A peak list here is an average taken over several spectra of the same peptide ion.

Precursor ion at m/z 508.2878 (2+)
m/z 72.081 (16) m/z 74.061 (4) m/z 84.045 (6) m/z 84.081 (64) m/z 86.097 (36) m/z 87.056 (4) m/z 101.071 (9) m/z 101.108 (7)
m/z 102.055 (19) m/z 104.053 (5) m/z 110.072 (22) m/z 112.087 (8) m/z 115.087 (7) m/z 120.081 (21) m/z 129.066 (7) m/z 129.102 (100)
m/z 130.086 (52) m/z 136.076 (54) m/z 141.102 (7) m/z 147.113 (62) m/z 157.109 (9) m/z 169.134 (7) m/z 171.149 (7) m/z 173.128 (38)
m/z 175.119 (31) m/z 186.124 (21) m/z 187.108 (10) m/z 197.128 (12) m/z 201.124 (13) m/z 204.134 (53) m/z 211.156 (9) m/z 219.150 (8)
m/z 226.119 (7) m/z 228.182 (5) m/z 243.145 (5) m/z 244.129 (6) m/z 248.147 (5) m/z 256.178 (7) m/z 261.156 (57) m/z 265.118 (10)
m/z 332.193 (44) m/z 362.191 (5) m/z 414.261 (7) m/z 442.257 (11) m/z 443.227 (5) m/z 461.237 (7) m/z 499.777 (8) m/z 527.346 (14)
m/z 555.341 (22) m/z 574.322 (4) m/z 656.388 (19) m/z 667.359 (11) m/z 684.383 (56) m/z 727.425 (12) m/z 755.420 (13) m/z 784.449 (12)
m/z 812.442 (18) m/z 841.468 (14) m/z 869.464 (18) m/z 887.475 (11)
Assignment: RVWLEAGGK
Posterior probability: 99%
Modified residues: none | Formula: C46H74N14O12 | Matched intensity: 74% | Backbone bonds with an ion: 7 of 8 | Species: Escherichia coli
Annotated peaks:
72.081 → immonium V
84.045 → immonium E-H2O
84.081 → immonium K-NH3
86.097 → immonium L/I
101.071 → int. AG-CO
101.108 → immonium K
102.055 → immonium E
112.087 → immonium R-NH3
129.066 → int. AG
129.102 → y1-H2O
130.086 → y1-NH3
147.113 → y1
186.124 → y2-H2O
187.108 → y2-NH3
204.134 → y2
228.182 → a2
243.145 → y3-H2O
244.129 → y3-NH3
256.178 → b2
261.156 → y3
332.193 → y4
414.261 → a3
442.257 → b3
443.227 → y5-H2O
461.237 → y5
499.777 → prec-NH3++
527.346 → a4
555.341 → b4
574.322 → y6
656.388 → a5
667.359 → b5-NH3
684.383 → b5
727.425 → a6
755.420 → b6
784.449 → a7
812.442 → b7
841.468 → a8
869.464 → b8

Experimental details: organism=Escherichia coli. Precursor fragmentation: HCD.